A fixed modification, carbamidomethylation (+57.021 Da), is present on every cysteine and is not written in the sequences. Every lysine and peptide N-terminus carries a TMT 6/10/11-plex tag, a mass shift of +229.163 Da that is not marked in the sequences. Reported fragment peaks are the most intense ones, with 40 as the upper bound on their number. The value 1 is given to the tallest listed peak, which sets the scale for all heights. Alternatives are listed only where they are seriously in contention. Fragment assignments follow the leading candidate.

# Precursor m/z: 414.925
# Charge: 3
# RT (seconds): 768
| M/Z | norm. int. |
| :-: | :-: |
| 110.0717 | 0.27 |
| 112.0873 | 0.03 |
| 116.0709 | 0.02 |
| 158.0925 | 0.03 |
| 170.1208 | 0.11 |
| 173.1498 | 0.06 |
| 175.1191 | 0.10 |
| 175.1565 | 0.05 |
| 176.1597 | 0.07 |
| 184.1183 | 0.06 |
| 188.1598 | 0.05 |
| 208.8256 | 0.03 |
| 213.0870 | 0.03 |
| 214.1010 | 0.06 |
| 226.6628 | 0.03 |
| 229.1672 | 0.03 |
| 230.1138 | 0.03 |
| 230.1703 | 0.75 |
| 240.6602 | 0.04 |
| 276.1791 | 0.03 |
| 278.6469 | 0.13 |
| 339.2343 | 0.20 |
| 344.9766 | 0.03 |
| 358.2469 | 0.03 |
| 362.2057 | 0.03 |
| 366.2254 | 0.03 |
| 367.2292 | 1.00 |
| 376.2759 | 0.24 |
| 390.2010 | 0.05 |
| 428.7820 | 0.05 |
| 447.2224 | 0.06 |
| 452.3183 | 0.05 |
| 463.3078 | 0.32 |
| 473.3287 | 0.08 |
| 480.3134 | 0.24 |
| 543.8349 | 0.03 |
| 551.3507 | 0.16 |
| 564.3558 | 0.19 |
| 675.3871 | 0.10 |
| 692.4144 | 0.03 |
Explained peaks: 367.2292 b1 | 230.1703 tag ion | 463.3078 y2 | 110.0717 imm H | 376.2759 y1 | 480.3134 b2 | 339.2343 a1 | 564.3558 y3 | 551.3507 b3 | 675.3871 y4-NH3 | 184.1183 b1^2+ | 452.3183 a2 | 240.6602 b2^2+ | 230.1138 internal QT | 692.4144 y4 | 276.1791 b3^2+
Proposed sequence: HIAQTSK
Confidence: very strong
Close rivals: none
Chemical formula: C49[13C]8H97N13[15N]2O15
Calculated mass: 1241.7498 Da
Share of listed intensity explained: 76%
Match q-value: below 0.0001
Protein: Thyroid receptor-interacting protein 11 (TRIP11, Q15643)
Location: 193-199
Species: Homo sapiens
Measured neutral mass: 1241.753 Da

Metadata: Organism(s): Homo sapiens. The sample: run type: fraction series; material: cells; fraction: 7. Cleavage enzyme: trypsin. Acquisition details: instrument Q Exactive HF, fragmentation HCD.